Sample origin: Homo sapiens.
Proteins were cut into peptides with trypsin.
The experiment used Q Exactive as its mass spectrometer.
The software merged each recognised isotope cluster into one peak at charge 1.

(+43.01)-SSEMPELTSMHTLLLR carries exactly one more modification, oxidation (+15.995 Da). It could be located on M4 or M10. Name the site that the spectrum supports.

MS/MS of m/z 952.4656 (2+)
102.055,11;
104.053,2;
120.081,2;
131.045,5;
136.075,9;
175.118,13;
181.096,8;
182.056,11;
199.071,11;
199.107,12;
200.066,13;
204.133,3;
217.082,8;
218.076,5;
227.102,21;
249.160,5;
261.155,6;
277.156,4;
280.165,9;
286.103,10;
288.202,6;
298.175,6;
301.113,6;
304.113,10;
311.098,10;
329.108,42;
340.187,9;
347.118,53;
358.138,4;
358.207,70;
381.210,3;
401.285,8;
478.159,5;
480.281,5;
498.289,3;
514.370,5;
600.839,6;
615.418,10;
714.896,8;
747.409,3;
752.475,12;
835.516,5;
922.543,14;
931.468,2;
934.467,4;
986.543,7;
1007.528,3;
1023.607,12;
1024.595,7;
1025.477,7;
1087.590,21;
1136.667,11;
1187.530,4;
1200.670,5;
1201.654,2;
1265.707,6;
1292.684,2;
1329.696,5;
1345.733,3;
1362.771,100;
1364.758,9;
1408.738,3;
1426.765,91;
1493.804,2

The site is M10, that is, (+43.01)-SSEMPELTSM(+15.99)HTLLLR. The observation of y8 at 986.543, y9 at 1087.590 and y12 at 1426.765 is consistent with M10 and inconsistent with M4.

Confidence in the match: 0.90
Identified fragments: 175.118: y1 | 288.202: y2 | 401.285: y3 | 514.370: y4 | 615.418: y5 | 752.475: y6 | 986.543: y8 | 1087.590: y9 | 1200.670: y10 | 600.839: y10^2 | 1426.765: y12 | 131.045: b1 | 218.076: b2 | 347.118: b3 | 478.159: b4 | 835.516: y7-CH4SO | 922.543: y8-CH4SO | 1136.667: y10-CH4SO | 1362.771: y12-CH4SO | 1493.804: y13-CH4SO | 200.066: b2-H2O | 329.108: b3-H2O | 199.071: int(SE-H2O) | 199.107: int(PE-CO) | 217.082: int(SE) | 227.102: int(PE) | 340.187: int(PEL) | 102.055: imm. E | 104.053: imm. M